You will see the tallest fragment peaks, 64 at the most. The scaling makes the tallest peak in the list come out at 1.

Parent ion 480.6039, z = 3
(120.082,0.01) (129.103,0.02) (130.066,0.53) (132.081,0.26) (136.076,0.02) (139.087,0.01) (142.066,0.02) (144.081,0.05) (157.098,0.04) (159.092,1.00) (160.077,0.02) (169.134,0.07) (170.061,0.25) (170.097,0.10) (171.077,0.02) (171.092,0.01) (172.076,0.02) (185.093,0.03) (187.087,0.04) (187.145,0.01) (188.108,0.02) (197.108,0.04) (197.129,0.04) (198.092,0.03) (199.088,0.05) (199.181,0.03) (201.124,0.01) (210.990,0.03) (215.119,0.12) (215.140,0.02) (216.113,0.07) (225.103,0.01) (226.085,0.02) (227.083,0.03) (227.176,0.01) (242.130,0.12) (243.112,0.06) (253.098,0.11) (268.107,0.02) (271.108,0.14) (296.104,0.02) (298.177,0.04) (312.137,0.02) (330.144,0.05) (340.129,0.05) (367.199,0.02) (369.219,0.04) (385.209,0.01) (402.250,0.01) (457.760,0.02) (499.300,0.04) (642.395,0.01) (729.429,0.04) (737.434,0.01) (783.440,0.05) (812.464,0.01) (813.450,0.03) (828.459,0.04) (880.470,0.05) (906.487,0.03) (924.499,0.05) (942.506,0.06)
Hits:
1) ILISSQGGANPLNR 60%
2) something else 40%
Labelled peaks: 199.18 a2, 227.18 b2, 402.25 y3, 499.30 y4

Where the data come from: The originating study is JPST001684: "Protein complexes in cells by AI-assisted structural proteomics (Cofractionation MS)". Sample from Bacillus subtilis subsp. subtilis str. 168. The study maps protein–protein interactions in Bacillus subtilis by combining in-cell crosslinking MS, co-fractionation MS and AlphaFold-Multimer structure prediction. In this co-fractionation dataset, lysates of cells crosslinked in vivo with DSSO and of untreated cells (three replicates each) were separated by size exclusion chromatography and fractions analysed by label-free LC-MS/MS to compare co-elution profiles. The sample: strain: 168. The digesting enzyme was trypsin. Source instrument: Q Exactive.